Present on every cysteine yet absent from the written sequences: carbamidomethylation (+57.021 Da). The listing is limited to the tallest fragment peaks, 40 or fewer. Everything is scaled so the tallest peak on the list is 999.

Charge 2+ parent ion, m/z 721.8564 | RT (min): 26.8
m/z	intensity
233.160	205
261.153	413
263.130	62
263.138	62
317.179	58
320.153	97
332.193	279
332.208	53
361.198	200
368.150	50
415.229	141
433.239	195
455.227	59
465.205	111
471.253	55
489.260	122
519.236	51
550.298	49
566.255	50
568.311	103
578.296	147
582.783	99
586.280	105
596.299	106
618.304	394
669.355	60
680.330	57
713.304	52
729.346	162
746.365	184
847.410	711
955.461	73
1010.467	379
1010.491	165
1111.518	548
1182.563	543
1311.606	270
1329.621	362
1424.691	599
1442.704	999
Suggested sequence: IFATYTQEQVDK, probability 50% / LFATYTQEQVDK, probability 50%
These differ only by I and L, which have the same mass.
Observed mass: 1441.698 Da
Peak labels, taking the likeliest candidate: 233.16 = a2 | 261.15 = b2 | 332.19 = b3 | 361.20 = y3 | 415.23 = b4-18 | 433.24 = b4 | 471.25 = y4-18 | 489.26 = y4 | 568.31 = a5 | 578.30 = b5-18 | 582.78 = y10-18(2+) | 596.30 = b5 | 618.30 = y5 | 729.35 = y6-17 | 746.37 = y6 | 847.41 = y7 | 1010.47 = y8 | 1111.52 = y9 | 1182.56 = y10 | 1311.61 = y11-18 | 1329.62 = y11 | 1442.70 = prec

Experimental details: The digestion used trypsin.